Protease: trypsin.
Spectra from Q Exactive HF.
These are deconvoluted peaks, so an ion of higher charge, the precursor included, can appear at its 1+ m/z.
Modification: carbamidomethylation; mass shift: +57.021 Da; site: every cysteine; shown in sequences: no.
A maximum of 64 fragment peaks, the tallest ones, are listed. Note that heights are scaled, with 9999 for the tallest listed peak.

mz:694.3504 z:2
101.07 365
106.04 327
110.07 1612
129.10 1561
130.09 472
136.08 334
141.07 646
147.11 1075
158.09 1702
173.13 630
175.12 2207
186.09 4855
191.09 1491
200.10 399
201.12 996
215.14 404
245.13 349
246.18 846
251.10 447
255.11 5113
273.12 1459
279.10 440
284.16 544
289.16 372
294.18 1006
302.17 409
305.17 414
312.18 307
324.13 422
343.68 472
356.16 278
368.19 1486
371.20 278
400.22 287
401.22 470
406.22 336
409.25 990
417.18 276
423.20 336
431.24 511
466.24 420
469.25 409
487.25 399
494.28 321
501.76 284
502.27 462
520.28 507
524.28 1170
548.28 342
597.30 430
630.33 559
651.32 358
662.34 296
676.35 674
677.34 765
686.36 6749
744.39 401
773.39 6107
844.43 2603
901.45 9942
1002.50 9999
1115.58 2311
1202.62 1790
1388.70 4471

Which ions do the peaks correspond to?
158.09: a2; 173.13: int. SL-CO; 175.12: y1; 186.09: b2; 200.10: int. GAA; 201.12: int. SL; 215.14: int. LT; 245.13: a3; 255.11: b3-H2O; 273.12: b3; 284.16: int. SLT-H2O; 302.17: int. SLT; 343.68: y8++; 368.19: b4-H2O; 431.24: y5; 469.25: b5-H2O; 487.25: b5; 501.76: y12++; 502.27: y6; 597.30: b7-H2O; 686.36: y8; 773.39: y9; 844.43: y10; 901.45: y11; 1002.50: y12; 1115.58: y13; 1202.62: y14

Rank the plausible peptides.
NASLTGASPSAGGAAR
Assignment confidence: 0.99

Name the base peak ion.
The peak at m/z 1002.50 comes from y12, that is, the last 12 residues (TGASPSAGGAAR), charge 1+.

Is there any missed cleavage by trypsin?
Zero.

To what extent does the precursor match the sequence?
The calculated m/z is 694.3499, so the error is +0.8 ppm.